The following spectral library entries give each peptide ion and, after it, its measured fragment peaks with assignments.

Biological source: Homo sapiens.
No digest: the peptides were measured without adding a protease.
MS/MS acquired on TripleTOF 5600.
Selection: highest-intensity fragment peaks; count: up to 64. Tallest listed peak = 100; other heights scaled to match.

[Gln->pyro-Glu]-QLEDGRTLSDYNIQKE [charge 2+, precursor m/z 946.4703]
129.101 <21>
129.107 <26>
136.074 <17> (imm(Y))
204.091 <22>
239.147 <18>
239.155 <23>
240.140 <30>
276.162 <32> (y2)
335.120 <15>
386.206 <19> (y3-H2O)
479.253 <29>
630.316 <20>
682.304 <14> (b6)
682.338 <17>
755.394 <14>
868.446 <18> (a8)
896.456 <15> (b8)
1098.465 <16>
1098.488 <20>
1098.501 <64> (b10)
1098.517 <100>
1098.546 <44>
1098.557 <32>
1098.571 <16>
1103.554 <20>
1103.574 <23>
1261.573 <25> (b11)
1261.582 <21>
1278.623 <21>
1347.598 <17>
1347.677 <16>
1358.609 <15> (b12-NH3)
1374.693 <15>
1375.588 <34>
1375.603 <30>
1375.614 <17> (b12)
1375.624 <43>
1375.640 <65>
1375.659 <56>
1375.677 <30>
1375.685 <17>
1375.696 <15>
1423.728 <23> (y12)
1459.667 <16>
1460.670 <22>
1460.685 <35>
1460.696 <22>
1460.709 <18> (a13)
1460.729 <14>
1460.740 <35>
1460.761 <49>
1460.792 <22>
1488.709 <27> (b13)
1488.721 <18>
1488.732 <19>
1488.749 <32>
1488.762 <38>
1574.836 <19>
1587.790 <14>
1873.919 <24>
1890.837 <15>
1890.989 <89>
1891.021 <60>
2124.983 <16>
Posterior probability: 0.99

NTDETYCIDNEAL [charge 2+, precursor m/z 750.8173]
120.083 <36>
132.099 <37>
132.103 <36> (y1)
199.065 <41> (b2-NH3)
203.141 <37> (y2)
203.147 <38>
216.088 <42>
216.093 <43>
216.099 <85> (b2)
230.080 <88>
271.144 <48>
328.103 <48>
346.125 <60> (int TDE)
346.132 <40>
359.107 <49>
359.119 <63> (int DNE)
359.131 <42>
429.162 <40>
430.145 <76>
457.214 <53>
459.167 <43>
460.161 <55> (b4)
487.182 <54>
525.189 <63>
543.200 <91> (b5-H2O)
543.223 <44> (y5-H2O)
575.215 <44>
629.238 <48>
646.259 <69>
685.261 <68>
689.228 <52>
689.272 <63>
706.286 <50> (b6-H2O)
724.300 <71> (b6)
738.269 <47>
809.299 <52> (b7-H2O)
810.271 <49> (b7-NH3)
827.309 <49> (b7)
827.322 <74>
887.294 <37>
896.374 <37>
922.372 <75> (b8-H2O)
922.381 <58>
922.390 <43> (y8-H2O)
940.375 <39> (b8)
940.381 <63>
940.395 <38> (y8)
1011.479 <39>
1037.361 <39> (b9-H2O)
1055.389 <67> (b9)
1055.428 <39>
1083.404 <68>
1095.432 <40>
1121.453 <100>
1121.472 <85>
1149.463 <68>
1169.432 <41> (b10)
1200.562 <49>
1271.659 <56>
1280.517 <99> (b11-H2O)
1298.486 <57> (b11)
1298.496 <57>
1499.804 <45>
1898.773 <51>
Posterior probability: 0.99